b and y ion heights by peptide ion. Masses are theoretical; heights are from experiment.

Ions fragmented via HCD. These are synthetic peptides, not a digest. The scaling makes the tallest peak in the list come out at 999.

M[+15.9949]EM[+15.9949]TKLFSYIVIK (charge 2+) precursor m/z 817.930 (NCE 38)
147.113 999 y1
260.197 638 y2
277.085 253 b2
359.265 169 y3
424.121 118 b3
472.349 94 y4
869.513 239 y7
982.597 105 y8
1000.448 155 b8
1163.511 118 b9
1276.595 115 b10

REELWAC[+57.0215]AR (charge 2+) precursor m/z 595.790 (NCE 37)
175.119 999 y1
246.156 174 y2
286.151 160 b2
357.682 101 b5++
393.201 52 b6++
406.187 103 y3
415.194 388 b3
477.224 286 y4
528.278 416 b4
663.303 428 y5
714.357 442 b5
776.387 476 y6
785.394 560 b6
905.430 500 y7
945.425 223 b7
1016.462 178 b8
1034.472 573 y8

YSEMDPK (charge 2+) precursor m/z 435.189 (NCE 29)
147.113 84 y1
244.166 999 y2
251.103 86 b2
359.193 27 y3
380.145 47 b3
490.233 49 y4
511.186 8 b4
619.276 107 y5
626.213 19 b5
706.308 286 y6

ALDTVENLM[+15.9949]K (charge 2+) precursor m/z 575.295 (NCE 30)
147.113 396 y1
185.128 912 b2
294.148 225 y2
300.155 464 b3
401.203 223 b4
407.232 118 y3
483.234 70 y8++
500.271 75 b5
521.275 194 y4
650.318 661 y5
749.386 524 y6
850.434 473 y7
965.461 999 y8

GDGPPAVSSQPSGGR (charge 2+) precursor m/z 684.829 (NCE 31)
173.056 17 b2
175.119 24 y1
230.077 49 b3
232.140 15 y2
289.162 31 y3
327.130 144 b4
376.194 22 y4
473.241 467 y10++
473.247 467 y5
495.220 123 b6
521.767 83 y11++
570.294 831 y12++
594.288 156 b7
598.805 117 y13++
601.305 85 y6
656.318 6 y14++
681.320 24 b8
688.337 237 y7
768.352 7 b9
775.369 999 y8
874.438 442 y9
896.411 27 b10
945.475 171 y10
1042.528 738 y11
1139.580 21 y12

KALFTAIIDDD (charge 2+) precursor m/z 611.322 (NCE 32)
134.045 438 y1
249.072 676 y2
313.223 116 b3
364.099 206 y3
477.183 162 y4
632.377 690 b6
745.461 999 b7
858.545 236 b8
973.572 234 b9

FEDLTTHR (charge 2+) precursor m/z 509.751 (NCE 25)
175.119 69 y1
277.118 372 b2
312.178 62 y2
314.182 24 y5++
371.696 176 y6++
392.145 335 b3
413.226 160 y3
436.217 155 y7++
505.229 32 b4
514.273 421 y4
606.277 15 b5
627.357 227 y5
707.325 5 b6
742.384 999 y6
844.384 19 b7
871.427 193 y7

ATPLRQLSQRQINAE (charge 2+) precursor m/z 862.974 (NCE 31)
173.092 267 b2
219.098 183 y2
333.140 334 y3
539.330 303 b5
576.336 638 b10++
640.365 336 b11++
667.389 180 b6
671.863 191 y11++
696.907 263 b12++
730.384 208 y6
753.929 575 b13++
776.931 999 y13++
780.473 299 b7
789.447 799 b14++
858.443 349 y7
945.475 360 y8
995.563 261 b9
1186.617 550 y10

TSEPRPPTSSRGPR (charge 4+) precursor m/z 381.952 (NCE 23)
189.087 69 b2
272.172 3 y2
286.145 3 b5++
318.130 7 b3
329.193 4 y3
370.876 6 y10+++
403.227 896 y11+++
429.233 10 y8++
446.241 527 y12+++
475.252 999 y13+++
477.759 33 y9++

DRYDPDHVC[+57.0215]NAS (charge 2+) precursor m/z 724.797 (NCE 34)
106.050 13 y1
177.087 20 y2
272.135 56 b2
291.130 27 y3
435.199 103 b3
450.186 968 b7++
450.187 968 y8++
451.161 100 y4
499.720 255 b8++
550.226 999 b4
550.229 999 y5
579.735 299 b9++
636.757 334 b10++
647.278 59 b5
667.283 21 y11++
672.275 234 b11++
687.288 38 y6
762.305 727 b6
899.364 409 b7
899.368 409 y8
998.433 163 b8
1158.463 8 b9

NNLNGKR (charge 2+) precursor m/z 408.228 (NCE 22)
175.119 342 y1
229.093 792 b2
342.177 269 b3
351.206 607 y6++
360.235 260 y3
474.278 992 y4
587.362 999 y5

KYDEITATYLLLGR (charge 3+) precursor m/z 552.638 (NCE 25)
175.119 37 y1
229.658 60 y4++
232.140 379 y2
286.200 92 y5++
292.166 6 b2
325.163 5 b5++
345.224 687 y3
367.732 102 y6++
375.687 45 b6++
407.193 11 b3
411.206 18 b7++
418.255 54 y7++
453.774 7 y8++
458.309 999 y4
461.729 132 b8++
504.298 6 y9++
536.235 48 b4
543.261 70 b9++
571.393 663 y5
599.803 121 b10++
649.319 104 b5
656.345 47 b11++
712.887 9 b12++
734.456 256 y6
750.367 74 b6
821.404 154 b7
835.504 98 y7
906.541 32 y8
922.452 186 b8
1007.588 11 y9
1085.515 212 b9
1198.599 90 b10
1311.683 16 b11